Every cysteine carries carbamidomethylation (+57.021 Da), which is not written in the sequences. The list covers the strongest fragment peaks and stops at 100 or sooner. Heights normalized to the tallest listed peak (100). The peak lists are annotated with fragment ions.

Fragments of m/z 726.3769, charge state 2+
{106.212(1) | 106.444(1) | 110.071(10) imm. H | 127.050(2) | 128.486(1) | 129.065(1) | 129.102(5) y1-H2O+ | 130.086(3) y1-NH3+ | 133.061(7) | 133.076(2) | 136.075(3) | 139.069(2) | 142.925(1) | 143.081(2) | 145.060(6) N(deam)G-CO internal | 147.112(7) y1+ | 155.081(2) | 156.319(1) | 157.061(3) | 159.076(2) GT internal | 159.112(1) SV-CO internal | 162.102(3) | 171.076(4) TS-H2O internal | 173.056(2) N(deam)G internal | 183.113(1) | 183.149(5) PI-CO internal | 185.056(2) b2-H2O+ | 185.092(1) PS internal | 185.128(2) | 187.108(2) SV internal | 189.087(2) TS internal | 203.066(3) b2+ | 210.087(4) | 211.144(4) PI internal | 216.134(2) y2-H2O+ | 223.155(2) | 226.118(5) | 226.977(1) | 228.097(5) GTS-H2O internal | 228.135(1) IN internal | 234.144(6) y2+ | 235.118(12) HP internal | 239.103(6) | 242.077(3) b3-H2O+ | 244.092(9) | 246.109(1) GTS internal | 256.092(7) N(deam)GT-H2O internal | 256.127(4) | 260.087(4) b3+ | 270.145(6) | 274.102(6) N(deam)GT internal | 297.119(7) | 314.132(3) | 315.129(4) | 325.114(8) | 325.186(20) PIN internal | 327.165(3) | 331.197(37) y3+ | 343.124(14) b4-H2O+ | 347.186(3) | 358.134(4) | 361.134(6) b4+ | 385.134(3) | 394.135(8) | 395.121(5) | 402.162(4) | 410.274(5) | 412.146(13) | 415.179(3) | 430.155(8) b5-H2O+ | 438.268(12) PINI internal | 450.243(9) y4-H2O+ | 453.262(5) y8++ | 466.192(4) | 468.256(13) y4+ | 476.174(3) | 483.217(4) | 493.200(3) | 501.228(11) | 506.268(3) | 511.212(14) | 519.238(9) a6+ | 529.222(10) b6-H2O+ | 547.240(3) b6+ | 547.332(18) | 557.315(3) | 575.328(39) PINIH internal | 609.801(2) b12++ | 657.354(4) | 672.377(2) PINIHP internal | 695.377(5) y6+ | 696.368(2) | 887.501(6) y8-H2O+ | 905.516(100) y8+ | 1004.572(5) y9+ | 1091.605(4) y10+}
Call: SN(deam)GTSVPINIHPSK
Chance of being right: 0.98
Other contenders: none in contention
Mods: deamidation on N2 | Elemental formula: C62H102N18O22 | Theoretical neutral mass: 1450.7416 Da | Precursor error: -1.6 ppm | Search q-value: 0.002 | Observed mass: 1450.739 Da

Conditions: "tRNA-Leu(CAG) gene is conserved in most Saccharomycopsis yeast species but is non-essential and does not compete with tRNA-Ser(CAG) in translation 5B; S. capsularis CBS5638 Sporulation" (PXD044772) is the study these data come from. The biological source of the sample is Saccharomycopsis capsularis. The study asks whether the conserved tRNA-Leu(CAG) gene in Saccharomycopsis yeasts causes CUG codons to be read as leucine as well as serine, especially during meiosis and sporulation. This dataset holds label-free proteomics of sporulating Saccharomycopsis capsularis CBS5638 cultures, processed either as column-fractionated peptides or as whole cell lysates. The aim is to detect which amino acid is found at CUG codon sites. The protease here was trypsin. Instrument used: Q Exactive. Processing: isotope clusters collapsed and converted to charge 1; other peaks left as measured.